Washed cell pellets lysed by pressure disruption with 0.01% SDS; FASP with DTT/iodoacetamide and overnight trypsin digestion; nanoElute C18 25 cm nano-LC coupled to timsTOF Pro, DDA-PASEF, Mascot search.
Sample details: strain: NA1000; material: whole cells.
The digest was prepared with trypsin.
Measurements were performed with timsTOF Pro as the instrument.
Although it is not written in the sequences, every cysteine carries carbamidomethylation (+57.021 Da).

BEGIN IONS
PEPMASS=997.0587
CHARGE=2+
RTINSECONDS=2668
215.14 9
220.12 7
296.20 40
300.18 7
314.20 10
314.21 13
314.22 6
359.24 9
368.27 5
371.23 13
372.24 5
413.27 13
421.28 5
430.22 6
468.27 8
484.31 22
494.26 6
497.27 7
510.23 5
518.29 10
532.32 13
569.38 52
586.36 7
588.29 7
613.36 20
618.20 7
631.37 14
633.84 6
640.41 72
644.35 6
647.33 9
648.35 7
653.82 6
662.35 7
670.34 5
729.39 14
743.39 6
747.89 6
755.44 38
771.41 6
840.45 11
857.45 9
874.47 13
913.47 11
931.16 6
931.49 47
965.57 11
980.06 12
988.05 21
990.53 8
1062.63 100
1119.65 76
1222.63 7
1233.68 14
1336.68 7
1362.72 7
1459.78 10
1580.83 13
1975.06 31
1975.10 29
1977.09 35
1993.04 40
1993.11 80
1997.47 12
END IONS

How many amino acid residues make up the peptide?
It contains 19 residues.

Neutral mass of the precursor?
The neutral mass is 1992.103 Da, from (m/z − 1.00728) × 2.

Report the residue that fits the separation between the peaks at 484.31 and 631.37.
Difference 147.06, in line with phenylalanine (F) (residue mass 147.07).

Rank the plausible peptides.
ITVVAFENGPPIDAPIAIR
Match probability: 99%
Other contenders: n/a

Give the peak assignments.
359.24 = y3, 569.38 = y5, 640.41 = y6, 755.44 = y7, 965.57 = y9, 1062.63 = y10, 1119.65 = y11, 1233.68 = y12, 1362.72 = y13, 1580.83 = y15, 840.45 = y16^2, 215.14 = b2, 314.21 = b3, 413.27 = b4, 484.31 = b5, 631.37 = b6, 874.47 = b8, 931.49 = b9, 296.20 = b3-H2O, 613.36 = b6-H2O, 857.45 = b8-NH3, 913.47 = b9-H2O, 1336.68 = b13-NH3, 988.05 = prec-H2O^2, 1993.11 = prec, 371.23 = internal TVVA, 494.26 = internal PPIDA

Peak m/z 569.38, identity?
m/z 569.38 is assigned as y5, that is, the last 5 residues (PIAIR), charge 1+.

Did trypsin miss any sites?
Zero.

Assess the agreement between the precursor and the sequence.
Against the calculated m/z of 997.0595, the error is -0.8 ppm.